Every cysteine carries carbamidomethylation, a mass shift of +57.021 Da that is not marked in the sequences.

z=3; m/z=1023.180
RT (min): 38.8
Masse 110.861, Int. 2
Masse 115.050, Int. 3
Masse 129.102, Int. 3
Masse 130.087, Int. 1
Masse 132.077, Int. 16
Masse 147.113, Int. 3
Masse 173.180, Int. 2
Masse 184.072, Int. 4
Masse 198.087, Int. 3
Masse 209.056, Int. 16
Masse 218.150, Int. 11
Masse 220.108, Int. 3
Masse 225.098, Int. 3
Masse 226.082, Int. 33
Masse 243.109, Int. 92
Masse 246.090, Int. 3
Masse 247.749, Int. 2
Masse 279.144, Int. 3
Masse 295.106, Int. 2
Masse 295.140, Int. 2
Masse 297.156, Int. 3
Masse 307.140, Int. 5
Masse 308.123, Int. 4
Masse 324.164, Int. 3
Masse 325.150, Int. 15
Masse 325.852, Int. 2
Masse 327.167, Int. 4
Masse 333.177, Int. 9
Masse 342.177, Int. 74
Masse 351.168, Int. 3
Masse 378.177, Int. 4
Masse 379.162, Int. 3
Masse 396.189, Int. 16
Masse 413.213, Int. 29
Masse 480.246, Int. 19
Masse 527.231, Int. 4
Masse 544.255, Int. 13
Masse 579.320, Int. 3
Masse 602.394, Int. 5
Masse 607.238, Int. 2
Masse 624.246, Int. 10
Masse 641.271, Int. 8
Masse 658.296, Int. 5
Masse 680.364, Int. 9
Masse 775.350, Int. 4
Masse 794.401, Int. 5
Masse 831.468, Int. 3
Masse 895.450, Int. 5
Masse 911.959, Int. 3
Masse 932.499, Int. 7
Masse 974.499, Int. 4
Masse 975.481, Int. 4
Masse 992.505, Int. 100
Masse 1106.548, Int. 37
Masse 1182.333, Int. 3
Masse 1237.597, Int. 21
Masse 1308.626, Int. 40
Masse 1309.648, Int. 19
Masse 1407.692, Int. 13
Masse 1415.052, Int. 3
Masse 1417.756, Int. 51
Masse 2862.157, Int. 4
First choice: FTDTERLIGDAAKNQVAMNPTNTVFDAK
Confidence: 0.90
Competing matches: n/a
PTMs: none | Calculated monoisotopic mass: 3066.5080 Da | Share of listed intensity explained: 50% | Bond coverage: 13 of 27 | Species: Homo sapiens
Peak identities:
y1: 147.113
y2: 218.150
y3: 333.177
y4: 480.246
y5: 579.320
y6: 680.364
y7: 794.401
y8: 895.450
y9: 992.505
y10: 1106.548
y11: 1237.597
y12: 1308.626
y13: 1407.692
y1-H2O: 129.102
y1-NH3: 130.087
y9-H2O: 974.499
y9-NH3: 975.481
NQV internal: 342.177
NQVA internal: 413.213

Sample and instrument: Sample organism: Homo sapiens. The experiment used HCD for fragmentation.